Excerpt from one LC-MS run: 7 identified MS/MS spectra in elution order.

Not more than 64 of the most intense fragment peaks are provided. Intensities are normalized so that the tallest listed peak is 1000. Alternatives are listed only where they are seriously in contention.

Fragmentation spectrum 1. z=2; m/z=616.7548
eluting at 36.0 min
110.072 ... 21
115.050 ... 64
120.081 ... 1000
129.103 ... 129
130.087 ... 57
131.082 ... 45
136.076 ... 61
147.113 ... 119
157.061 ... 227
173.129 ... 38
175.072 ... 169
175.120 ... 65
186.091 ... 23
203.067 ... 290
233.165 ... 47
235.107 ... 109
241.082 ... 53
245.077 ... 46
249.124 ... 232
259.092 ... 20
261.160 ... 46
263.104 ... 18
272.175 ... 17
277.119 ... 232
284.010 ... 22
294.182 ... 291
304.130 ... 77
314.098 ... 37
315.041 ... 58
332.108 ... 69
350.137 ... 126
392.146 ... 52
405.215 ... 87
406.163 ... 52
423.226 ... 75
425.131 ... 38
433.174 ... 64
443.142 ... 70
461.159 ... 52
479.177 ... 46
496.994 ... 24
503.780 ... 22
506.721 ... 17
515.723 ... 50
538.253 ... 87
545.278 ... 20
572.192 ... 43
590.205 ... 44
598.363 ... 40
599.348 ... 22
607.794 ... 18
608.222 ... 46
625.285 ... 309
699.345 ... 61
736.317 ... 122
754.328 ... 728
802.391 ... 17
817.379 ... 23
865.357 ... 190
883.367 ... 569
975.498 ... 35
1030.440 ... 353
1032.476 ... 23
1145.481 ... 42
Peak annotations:
147.11 → y1+ +K
294.18 → y2+ +F
423.23 → y3+ +E
538.25 → y4+ +D
625.29 → y5+ +S
754.33 → y6+ +E
883.37 → y7+ +E
1030.44 → y8+ +F
515.72 → y8++
203.07 → b2+ +SD
350.14 → b3+ +F
479.18 → b4+ +E
608.22 → b5+ +E
129.10 → y1-H2O+
130.09 → y1-NH3+
405.22 → y3-H2O+
736.32 → y6-H2O+
865.36 → y7-H2O+
506.72 → y8-H2O++
175.07 → a2+
235.11 → internal DF-CO
241.08 → internal EE-H2O
245.08 → internal DE
249.12 → internal FE-CO
259.09 → internal EE
263.10 → internal DF
277.12 → internal FE
314.10 → internal ESD-H2O
332.11 → internal ESD
392.15 → internal DFE
406.16 → internal FEE
120.08 → imm(F)
Proposed peptide: SDFEESDEFK
ID confidence: 0.99
Could also be: nothing close
Measured neutral mass: 1231.495 Da

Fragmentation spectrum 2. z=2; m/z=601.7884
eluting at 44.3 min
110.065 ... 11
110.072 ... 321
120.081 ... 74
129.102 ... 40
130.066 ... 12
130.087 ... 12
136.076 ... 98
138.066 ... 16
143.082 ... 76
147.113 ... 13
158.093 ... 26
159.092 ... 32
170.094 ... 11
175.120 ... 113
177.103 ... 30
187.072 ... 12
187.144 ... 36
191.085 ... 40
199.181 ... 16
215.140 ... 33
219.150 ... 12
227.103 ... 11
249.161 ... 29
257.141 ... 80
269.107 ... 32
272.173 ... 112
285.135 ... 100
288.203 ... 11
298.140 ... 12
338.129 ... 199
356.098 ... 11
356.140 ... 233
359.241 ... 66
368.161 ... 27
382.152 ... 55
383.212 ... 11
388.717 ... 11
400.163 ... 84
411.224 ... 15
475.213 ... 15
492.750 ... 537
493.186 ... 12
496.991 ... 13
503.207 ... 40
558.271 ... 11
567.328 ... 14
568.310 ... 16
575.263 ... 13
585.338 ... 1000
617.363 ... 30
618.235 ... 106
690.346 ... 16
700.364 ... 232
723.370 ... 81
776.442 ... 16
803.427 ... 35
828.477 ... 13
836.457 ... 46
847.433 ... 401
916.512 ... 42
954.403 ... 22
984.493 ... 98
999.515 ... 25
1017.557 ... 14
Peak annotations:
175.12 → y1+ +R
288.20 → y2+ +I
359.24 → y3+ +A
585.34 → y5+ +PE
700.36 → y6+ +D
847.43 → y7+ +F
984.49 → y8+ +H
492.75 → y8++
558.27 → y9++ +M
356.14 → b3+ +SMH
503.21 → b4+ +F
618.24 → b5+ +D
158.09 → y1-NH3+
567.33 → y5-H2O+
568.31 → y5-NH3+
338.13 → b3-H2O+
191.09 → a2+
475.21 → a4+
227.10 → internal PE
257.14 → internal HF-CO
269.11 → internal MH
285.14 → internal HF
298.14 → internal PEA
400.16 → internal HFD
411.22 → internal PEAI
110.07 → imm(H)
120.08 → imm(F)
Proposed peptide: SMHFDPEAIR
ID confidence: 0.99
Could also be: nothing close
Measured neutral mass: 1201.562 Da

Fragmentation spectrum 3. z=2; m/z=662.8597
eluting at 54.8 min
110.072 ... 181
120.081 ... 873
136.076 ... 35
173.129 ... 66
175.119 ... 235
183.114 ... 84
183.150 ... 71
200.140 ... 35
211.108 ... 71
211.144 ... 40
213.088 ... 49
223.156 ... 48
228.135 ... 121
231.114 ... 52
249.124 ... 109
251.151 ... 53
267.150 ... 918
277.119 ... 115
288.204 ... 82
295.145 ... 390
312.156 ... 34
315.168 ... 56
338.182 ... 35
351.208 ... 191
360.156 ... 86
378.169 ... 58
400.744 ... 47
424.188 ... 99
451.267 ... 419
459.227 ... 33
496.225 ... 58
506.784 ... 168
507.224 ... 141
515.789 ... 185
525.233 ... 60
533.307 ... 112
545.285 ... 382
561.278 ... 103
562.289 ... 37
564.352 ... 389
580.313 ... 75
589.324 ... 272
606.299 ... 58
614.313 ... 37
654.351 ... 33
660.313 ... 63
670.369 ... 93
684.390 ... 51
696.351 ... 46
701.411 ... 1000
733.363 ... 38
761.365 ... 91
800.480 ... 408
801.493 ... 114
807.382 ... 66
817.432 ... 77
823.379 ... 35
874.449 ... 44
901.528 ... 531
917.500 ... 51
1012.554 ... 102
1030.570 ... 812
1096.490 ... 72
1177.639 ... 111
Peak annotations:
175.12 → y1+ +R
288.20 → y2+ +L
451.27 → y3+ +Y
564.35 → y4+ +I
701.41 → y5+ +H
351.21 → y5++
800.48 → y6+ +V
400.74 → y6++
901.53 → y7+ +T
1030.57 → y8+ +E
515.79 → y8++
1177.64 → y9+ +F
589.32 → y9++
295.15 → b2+ +FF
424.19 → b3+ +E
525.23 → b4+ +T
761.37 → b6+ +VH
874.45 → b7+ +I
684.39 → y5-NH3+
1012.55 → y8-H2O+
506.78 → y8-H2O++
580.31 → y9-H2O++
507.22 → b4-H2O+
606.30 → b5-H2O+
267.15 → a2+
733.36 → a6+
654.35 → precursor-NH3++
223.16 → internal HI-CO
249.12 → internal FE-CO
251.15 → internal HI
277.12 → internal FE
338.18 → internal TVH
360.16 → internal FET-H2O
378.17 → internal FET
110.07 → imm(H)
120.08 → imm(F)
136.08 → imm(Y)
Proposed peptide: FFETVHIYLR
ID confidence: 0.99
Could also be: nothing close
Measured neutral mass: 1323.705 Da

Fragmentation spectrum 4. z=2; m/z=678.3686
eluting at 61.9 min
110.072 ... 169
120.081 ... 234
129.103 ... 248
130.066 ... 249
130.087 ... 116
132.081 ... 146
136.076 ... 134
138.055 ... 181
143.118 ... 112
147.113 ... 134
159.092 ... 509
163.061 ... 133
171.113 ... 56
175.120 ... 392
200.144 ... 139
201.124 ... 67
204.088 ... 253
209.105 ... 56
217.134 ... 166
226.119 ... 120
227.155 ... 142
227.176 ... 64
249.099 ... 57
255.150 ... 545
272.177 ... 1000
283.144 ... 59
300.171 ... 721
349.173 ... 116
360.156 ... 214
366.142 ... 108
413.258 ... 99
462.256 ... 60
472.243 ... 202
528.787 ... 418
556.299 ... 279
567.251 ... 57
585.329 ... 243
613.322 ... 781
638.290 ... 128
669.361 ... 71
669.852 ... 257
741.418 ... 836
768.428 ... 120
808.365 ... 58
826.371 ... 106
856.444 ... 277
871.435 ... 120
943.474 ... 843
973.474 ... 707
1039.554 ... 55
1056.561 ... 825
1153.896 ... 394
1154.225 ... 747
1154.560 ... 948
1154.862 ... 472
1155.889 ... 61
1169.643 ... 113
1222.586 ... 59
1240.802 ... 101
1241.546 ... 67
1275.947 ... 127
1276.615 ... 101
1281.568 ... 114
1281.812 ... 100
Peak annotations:
175.12 → y1+ +R
556.30 → y4+ +PFH
613.32 → y5+ +G
741.42 → y6+ +K
856.44 → y7+ +D
943.47 → y8+ +S
472.24 → y8++
1056.56 → y9+ +L
528.79 → y9++
1169.64 → y10+ +L
585.33 → y10++
300.17 → b2+ +WL
413.26 → b3+ +L
272.18 → a2+
669.36 → precursor-H2O++
669.85 → precursor-NH3++
201.12 → internal LS
227.18 → internal LL
110.07 → imm(H)
120.08 → imm(F)
159.09 → imm(W)
Proposed peptide: WLLSDKGPFHR
ID confidence: 0.99
Could also be: nothing close
Measured neutral mass: 1354.723 Da

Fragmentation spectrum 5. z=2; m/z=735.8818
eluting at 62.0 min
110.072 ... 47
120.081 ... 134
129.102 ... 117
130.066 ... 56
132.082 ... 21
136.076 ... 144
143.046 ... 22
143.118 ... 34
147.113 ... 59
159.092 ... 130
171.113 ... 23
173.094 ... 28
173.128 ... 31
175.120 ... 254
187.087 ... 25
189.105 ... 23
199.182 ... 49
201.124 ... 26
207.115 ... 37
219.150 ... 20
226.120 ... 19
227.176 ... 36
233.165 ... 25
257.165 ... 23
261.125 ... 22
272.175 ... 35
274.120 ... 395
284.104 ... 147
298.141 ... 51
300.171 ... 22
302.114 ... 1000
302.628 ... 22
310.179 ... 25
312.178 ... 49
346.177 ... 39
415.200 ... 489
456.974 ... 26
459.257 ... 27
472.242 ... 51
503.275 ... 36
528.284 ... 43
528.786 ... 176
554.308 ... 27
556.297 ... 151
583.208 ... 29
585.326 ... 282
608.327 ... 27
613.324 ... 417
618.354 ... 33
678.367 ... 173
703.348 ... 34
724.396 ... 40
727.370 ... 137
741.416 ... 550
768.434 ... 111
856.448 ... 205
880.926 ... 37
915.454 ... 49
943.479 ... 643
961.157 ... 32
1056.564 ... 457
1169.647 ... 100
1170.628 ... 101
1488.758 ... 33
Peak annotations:
175.12 → y1+ +R
312.18 → y2+ +H
556.30 → y4+ +PF
613.32 → y5+ +G
741.42 → y6+ +K
856.45 → y7+ +D
943.48 → y8+ +S
472.24 → y8++
1056.56 → y9+ +L
528.79 → y9++
1169.65 → y10+ +L
585.33 → y10++
678.37 → y11++ +W
302.11 → b2+ +DW
415.20 → b3+ +L
528.28 → b4+ +L
915.45 → b8+
724.40 → y6-NH3+
284.10 → b2-H2O+
274.12 → a2+
727.37 → precursor-NH3++
173.13 → internal LS-CO
199.18 → internal LL-CO
201.12 → internal LS
227.18 → internal LL
272.18 → internal WL-CO
300.17 → internal WL
110.07 → imm(H)
120.08 → imm(F)
159.09 → imm(W)
Proposed peptide: DWLLSDKGPFHR
ID confidence: 0.99
Could also be: nothing close
Measured neutral mass: 1469.749 Da

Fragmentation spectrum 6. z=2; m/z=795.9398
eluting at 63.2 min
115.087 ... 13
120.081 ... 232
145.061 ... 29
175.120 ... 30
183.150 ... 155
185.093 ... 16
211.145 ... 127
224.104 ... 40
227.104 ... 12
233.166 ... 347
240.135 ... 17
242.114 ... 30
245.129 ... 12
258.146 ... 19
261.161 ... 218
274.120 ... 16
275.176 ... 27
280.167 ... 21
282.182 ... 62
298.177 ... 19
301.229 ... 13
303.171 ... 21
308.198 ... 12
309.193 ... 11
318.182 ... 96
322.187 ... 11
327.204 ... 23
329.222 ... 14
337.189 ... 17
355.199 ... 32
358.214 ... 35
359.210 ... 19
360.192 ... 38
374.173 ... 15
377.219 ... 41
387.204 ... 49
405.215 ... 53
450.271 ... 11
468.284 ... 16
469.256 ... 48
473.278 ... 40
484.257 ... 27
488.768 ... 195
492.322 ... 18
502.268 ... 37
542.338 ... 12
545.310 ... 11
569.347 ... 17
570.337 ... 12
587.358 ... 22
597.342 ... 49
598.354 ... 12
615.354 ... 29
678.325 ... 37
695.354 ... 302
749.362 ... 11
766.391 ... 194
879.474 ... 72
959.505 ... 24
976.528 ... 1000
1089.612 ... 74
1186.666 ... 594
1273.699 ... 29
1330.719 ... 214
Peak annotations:
175.12 → y1+ +R
322.19 → y2+ +F
469.26 → y3+ +F
695.35 → y5+ +PE
766.39 → y6+ +A
879.47 → y7+ +L
976.53 → y8+ +P
488.77 → y8++
1089.61 → y9+ +L
545.31 → y9++
1186.67 → y10+ +P
1273.70 → y11+ +S
1330.72 → y12+ +G
261.16 → b2+ +FL
318.18 → b3+ +G
405.22 → b4+ +S
502.27 → b5+ +P
615.35 → b6+ +L
678.33 → y5-NH3+
749.36 → y6-NH3+
959.51 → y8-NH3+
387.20 → b4-H2O+
484.26 → b5-H2O+
597.34 → b6-H2O+
233.17 → a2+
377.22 → a4+
587.36 → a6+
145.06 → internal GS
183.15 → internal PL-CO
185.09 → internal SP
211.15 → internal PL
224.10 → internal GSP-H2O
227.10 → internal PE
240.14 → internal LGS-H2O
242.11 → internal GSP
258.15 → internal LGS
280.17 → internal SPL-H2O
282.18 → internal PLA
298.18 → internal SPL
308.20 → internal PLP
355.20 → internal LGSP
374.17 → internal PEF
492.32 → internal PLPLA
120.08 → imm(F)
Proposed peptide: FLGSPLPLAPEFFR
ID confidence: 0.99
Could also be: nothing close
Measured neutral mass: 1589.865 Da

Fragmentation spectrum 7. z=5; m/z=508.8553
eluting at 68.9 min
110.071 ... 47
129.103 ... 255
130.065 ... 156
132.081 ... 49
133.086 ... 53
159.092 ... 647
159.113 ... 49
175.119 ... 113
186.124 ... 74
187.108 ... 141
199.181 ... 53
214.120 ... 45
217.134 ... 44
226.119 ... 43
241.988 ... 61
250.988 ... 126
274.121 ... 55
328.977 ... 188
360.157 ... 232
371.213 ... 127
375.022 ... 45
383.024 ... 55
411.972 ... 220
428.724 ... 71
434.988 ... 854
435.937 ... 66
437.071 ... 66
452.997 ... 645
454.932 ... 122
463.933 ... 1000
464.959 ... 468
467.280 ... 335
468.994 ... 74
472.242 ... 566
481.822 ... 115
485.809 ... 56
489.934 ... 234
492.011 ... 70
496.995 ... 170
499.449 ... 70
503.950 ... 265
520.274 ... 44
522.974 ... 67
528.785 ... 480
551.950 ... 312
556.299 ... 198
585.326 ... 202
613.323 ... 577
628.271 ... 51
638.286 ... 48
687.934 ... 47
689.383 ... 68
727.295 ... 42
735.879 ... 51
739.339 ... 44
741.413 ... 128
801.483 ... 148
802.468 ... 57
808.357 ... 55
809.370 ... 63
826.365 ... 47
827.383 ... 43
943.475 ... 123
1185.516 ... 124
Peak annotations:
175.12 → y1+ +R
556.30 → y4+ +PFH
613.32 → y5+ +G
741.41 → y6+ +K
371.21 → y6++
428.72 → y7++ +D
943.48 → y8+ +S
472.24 → y8++
528.79 → y9++ +L
585.33 → y10++ +L
735.88 → y12++ +DW
187.11 → b2+ +VS
638.29 → b6+
739.34 → b7+ +T
826.37 → b8+ +S
1185.52 → b11+ +PFD
520.27 → y9-NH3++
808.36 → b8-H2O+
159.11 → a2+
360.16 → internal PFD
110.07 → imm(H)
159.09 → imm(W)
Proposed peptide: VSDQHATSPFDWLLSDKGPFHR
ID confidence: 0.99
Could also be: nothing close
Measured neutral mass: 2539.240 Da

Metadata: The specimen is from Homo sapiens. Fragmentation was done with HCD.